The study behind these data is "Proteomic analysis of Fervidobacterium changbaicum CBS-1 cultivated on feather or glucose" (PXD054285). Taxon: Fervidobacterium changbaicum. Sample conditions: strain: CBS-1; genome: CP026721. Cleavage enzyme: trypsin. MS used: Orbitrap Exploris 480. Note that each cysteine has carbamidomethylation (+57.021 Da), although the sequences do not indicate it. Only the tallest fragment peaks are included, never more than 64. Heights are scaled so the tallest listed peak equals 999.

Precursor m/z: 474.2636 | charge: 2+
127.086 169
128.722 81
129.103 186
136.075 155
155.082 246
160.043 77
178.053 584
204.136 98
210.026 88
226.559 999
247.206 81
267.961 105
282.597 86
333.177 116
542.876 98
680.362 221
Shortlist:
1) GPITFVEGK (high)
Modifications: none; Molecular formula: C44H70N10O13; Error: +0.3 ppm; Matched intensity: 31%; Backbone bonds with an ion: 4 of 8; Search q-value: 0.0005; Observed mass: 946.513 Da; Order not shown by the fragments: G1-P2, T4-V6, G8-K9
Fragment matches:
127.086: a2
129.103: y1-H2O
155.082: b2
204.136: y2
333.177: y3
680.362: y6